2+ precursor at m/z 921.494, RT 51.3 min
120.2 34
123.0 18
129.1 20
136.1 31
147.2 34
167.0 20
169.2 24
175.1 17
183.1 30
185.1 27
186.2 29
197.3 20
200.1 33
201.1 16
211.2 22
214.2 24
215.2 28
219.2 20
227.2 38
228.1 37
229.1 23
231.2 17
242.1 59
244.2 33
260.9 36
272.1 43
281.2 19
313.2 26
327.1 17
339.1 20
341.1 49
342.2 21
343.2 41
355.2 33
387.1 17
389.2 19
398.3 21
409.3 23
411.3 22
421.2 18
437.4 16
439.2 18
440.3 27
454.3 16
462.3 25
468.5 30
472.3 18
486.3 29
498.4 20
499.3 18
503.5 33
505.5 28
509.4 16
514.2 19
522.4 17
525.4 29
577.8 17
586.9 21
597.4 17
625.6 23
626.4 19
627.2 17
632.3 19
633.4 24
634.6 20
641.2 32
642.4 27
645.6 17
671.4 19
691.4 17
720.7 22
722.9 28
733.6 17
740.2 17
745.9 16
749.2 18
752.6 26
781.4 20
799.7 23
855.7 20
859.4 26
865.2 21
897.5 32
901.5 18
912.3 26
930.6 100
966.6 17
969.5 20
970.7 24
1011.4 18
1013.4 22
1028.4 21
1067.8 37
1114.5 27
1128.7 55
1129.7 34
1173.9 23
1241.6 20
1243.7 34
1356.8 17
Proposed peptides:
#1 TGIVDLEAIGQIENEIK - 0.99
Monoisotopic mass: 1840.9782 Da | Share of listed intensity explained: 22% | Backbone bonds with an ion: 11 of 16 | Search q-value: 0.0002 | Precursor neutral mass: 1840.973 Da
Peaks accounted for: 129.1 = y1-H2O, 147.2 = y1, 242.1 = y2-H2O, 244.2 = a3, 272.1 = b3, 343.2 = a4, 389.2 = y3, 486.3 = b5, 503.5 = y4, 522.4 = y9++, 632.3 = y5, 781.4 = b8-H2O, 930.6 = y8, 969.5 = b10, 1114.5 = y10, 1243.7 = y11, 1356.8 = y12

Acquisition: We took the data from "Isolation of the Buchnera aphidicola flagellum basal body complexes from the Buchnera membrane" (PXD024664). Taxonomy: Buchnera aphidicola str. APS (Acyrthosiphon pisum). Digested with trypsin. The mass spectrometer used for acquisition was Orbitrap Fusion. Fragment tolerance: 0.5 m/z.